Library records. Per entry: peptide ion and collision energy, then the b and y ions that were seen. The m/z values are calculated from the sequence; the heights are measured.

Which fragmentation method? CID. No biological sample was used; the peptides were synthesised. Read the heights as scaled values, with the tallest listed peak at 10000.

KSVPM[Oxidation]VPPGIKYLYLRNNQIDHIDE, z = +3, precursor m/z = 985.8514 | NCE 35
[1321.176,10000] "y22^2+"
[1149.598,7612] "y19^2+"
[1222.162,6270] "b21^2+"
[967.492,3252] "y15^2+"
[1164.648,3213] "b20^2+"
[851.984,2534] "b15^2+"
[1150.665,2158] "b11"
[1290.691,1658] "b22^2+"
[903.444,1650] "y14^2+"
[513.230,1370] "y4"
[1199.132,1140] "y20^2+"
[628.257,1008] "y5"
[1414.226,997] "y24^2+"
[1313.729,776] "b12"
[1108.106,714] "b19^2+"
[741.341,701] "y6"
[1272.649,595] "y21^2+"
[658.359,575] "b6"
[1253.587,561] "y10"
[930.034,550] "b16^2+"
[1097.486,523] "y9"
[795.442,519] "b14^2+"
[852.465,517] "b8"
[315.203,508] "b3"
[1044.077,481] "b18^2+"
[1052.545,434] "y17^2+"
[1101.071,379] "y18^2+"
[765.371,367] "y12^2+"
[1022.570,343] "b10"
[1366.671,328] "y11"
[1404.747,309] "b24^2+"
[869.400,309] "y7"
[909.486,299] "b9"
[1529.734,284] "y12"
[1370.710,211] "y23^2+"
[755.412,205] "b7"
[627.297,146] "y10^2+"
[376.171,141] "y3"
[549.247,118] "y9^2+"
[657.368,110] "b12^2+"
[1426.813,110] "b13"
[492.225,110] "y8^2+"
[412.255,108] "b4"
[559.291,105] "b5"
[1642.818,104] "y13"
[1805.882,96] "y14"
[378.210,84] "b7^2+"
[371.174,73] "y6^2+"
[280.149,72] "b5^2+"
[435.204,46] "y7^2+"
[1933.977,45] "y15"
[455.247,42] "b9^2+"
[1702.960,35] "b15"
[314.632,19] "y5^2+"
[1859.061,16] "b16"

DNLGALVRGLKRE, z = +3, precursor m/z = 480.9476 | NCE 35
[549.841,10000] "y10^2+"
[606.383,8774] "y11^2+"
[230.077,2847] "b2"
[521.330,1271] "y9^2+"
[429.269,771] "y7^2+"
[343.161,550] "b3"
[471.220,549] "b5"
[485.811,473] "y8^2+"
[432.257,431] "y3"
[379.735,261] "y6^2+"
[647.391,234] "b12^2+"
[602.362,165] "y5"
[663.404,150] "y12^2+"
[400.183,139] "b4"
[148.060,101] "y1"
[545.341,41] "y4"
[304.162,31] "y2"
[301.685,30] "y5^2+"
[420.240,27] "b8^2+"
[505.293,24] "b10^2+"
[273.174,24] "y4^2+"
[683.372,22] "b7"
[584.304,20] "b6"
[569.341,11] "b11^2+"
[896.495,9] "b9"
[1009.579,6] "b10"
[839.473,6] "b8"
[758.463,5] "y6"

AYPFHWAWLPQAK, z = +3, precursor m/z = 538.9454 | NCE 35
[690.864,10000] "y11^2+"
[235.108,781] "b2"
[443.261,386] "y4"
[530.245,367] "b8^2+"
[586.787,278] "b9^2+"
[742.425,193] "y6"
[437.206,188] "b7^2+"
[556.345,127] "y5"
[642.338,99] "y10^2+"
[873.404,47] "b7"
[568.804,45] "y9^2+"
[371.716,39] "y6^2+"
[500.274,28] "y8^2+"
[616.288,27] "b5"
[278.676,24] "y5^2+"
[699.343,22] "b11^2+"
[479.229,17] "b4"
[1059.484,17] "b8"
[772.396,17] "y12^2+"
[813.462,16] "y7"
[218.150,13] "y2"
[802.367,12] "b6"
[999.541,11] "y8"
[407.235,11] "y7^2+"
[635.314,11] "b10^2+"
[332.160,10] "b3"
[346.208,3] "y3"
[1172.568,3] "b9"